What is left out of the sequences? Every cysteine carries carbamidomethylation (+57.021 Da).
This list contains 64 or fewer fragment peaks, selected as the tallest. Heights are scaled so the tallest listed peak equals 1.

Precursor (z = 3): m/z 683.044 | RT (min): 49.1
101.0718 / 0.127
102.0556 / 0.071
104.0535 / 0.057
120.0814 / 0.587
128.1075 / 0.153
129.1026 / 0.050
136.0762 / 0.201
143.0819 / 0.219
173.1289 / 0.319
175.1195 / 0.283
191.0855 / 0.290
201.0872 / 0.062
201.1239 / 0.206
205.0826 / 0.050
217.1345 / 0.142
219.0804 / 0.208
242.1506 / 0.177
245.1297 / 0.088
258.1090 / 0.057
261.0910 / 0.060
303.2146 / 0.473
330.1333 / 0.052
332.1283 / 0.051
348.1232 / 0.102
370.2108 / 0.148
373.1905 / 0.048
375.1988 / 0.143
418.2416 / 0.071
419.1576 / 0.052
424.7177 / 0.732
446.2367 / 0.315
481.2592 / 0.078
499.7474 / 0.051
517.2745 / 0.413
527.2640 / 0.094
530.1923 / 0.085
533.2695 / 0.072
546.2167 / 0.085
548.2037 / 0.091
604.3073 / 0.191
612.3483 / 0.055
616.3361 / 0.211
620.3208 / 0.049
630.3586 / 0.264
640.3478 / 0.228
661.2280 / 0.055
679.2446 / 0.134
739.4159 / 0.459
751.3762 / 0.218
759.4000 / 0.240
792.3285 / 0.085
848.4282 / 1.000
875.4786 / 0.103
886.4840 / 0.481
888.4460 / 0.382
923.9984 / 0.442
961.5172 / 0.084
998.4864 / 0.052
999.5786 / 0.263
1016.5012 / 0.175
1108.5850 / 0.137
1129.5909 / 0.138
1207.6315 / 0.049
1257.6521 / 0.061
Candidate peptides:
#1 VTPPGFQLVFLPFADDKR (prob. 0.99)
Modifications: none
Monoisotopic mass: 2046.0938 Da
Backbone bonds with an ion: 11 of 17
Observed mass: 2046.110 Da
Residues the ladder does not order: V1-T2, P4-V9
Identified fragments: 175.1195 [y1]; 303.2146 [y2]; 418.2416 [y3]; 533.2695 [y4]; 604.3073 [y5]; 751.3762 [y6]; 848.4282 [y7]; 424.7177 [y7^2]; 961.5172 [y8]; 481.2592 [y8^2]; 1108.5850 [y9]; 875.4786 [y15^2]; 923.9984 [y16^2]; 616.3361 [y16^3]; 201.1239 [b2]; 173.1289 [a2]; 217.1345 [PF-28 internal]; 242.1506 [QL internal]; 245.1297 [PF internal]; 527.2640 [PPGFQ internal]; 546.2167 [PFADD internal]; 640.3478 [PPGFQL internal]; 101.0718 [immonium Q]; 120.0814 [immonium F]

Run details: The sample derives from Homo sapiens. Recorded for this sample: strain: HUVEC; material: endothelial cell lysate immunoprecipitate; treatment: VEGF; time: 60 min; extract: control IP (mouse IgG); method: nanoLC-MS/MS Q Exactive, label-free DDA. The fragmentation method was HCD.